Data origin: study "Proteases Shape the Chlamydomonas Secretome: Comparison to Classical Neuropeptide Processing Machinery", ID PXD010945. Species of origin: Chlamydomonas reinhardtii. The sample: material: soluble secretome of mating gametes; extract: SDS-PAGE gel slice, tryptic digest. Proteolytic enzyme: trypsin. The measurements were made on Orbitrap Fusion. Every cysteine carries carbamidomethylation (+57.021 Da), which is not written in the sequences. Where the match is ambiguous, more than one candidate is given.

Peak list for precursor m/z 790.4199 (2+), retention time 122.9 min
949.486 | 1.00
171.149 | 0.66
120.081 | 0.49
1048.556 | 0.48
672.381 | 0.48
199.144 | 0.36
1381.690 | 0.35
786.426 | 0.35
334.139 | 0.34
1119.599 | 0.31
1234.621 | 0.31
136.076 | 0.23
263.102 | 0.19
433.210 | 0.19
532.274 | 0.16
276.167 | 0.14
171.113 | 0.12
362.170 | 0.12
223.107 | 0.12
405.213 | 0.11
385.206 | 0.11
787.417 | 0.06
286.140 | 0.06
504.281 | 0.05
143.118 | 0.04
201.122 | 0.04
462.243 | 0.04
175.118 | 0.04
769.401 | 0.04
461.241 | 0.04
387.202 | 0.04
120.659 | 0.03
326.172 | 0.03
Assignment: VVFDAVYNPLWTR
Assignment confidence: 0.99
Alternatives: n/a
PTMs: none
Theoretical neutral mass: 1578.8195 Da
Precursor error: +3.7 ppm
Intensity explained: 94%
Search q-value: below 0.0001
From protein: Uncharacterized protein (CHLRE_08g380201v5, A0A2K3DHZ1)
Residues: 501-513
Organism: Chlamydomonas reinhardtii
Measured neutral mass: 1578.825 Da
Order not shown by the fragments: P9-L10
Fragment ions: y1+ at 175.118; y2+ at 276.167; y3+ at 462.243; y5+ at 672.381; y6+ at 786.426; y7+ at 949.486; y8+ at 1048.556; y9+ at 1119.599; y10+ at 1234.621; y11+ at 1381.690; b2+ at 199.144; b4+ at 461.241; b5+ at 532.274; y6-NH3+ at 769.401; y6-NH3++ at 385.206; a2+ at 171.149; a5+ at 504.281; internal AV-CO at 143.118; internal AV at 171.113; internal FD at 263.102; internal DAV at 286.140; internal FDA at 334.139; internal VFD at 362.170; internal VFDA at 433.210; imm F at 120.081; imm Y at 136.076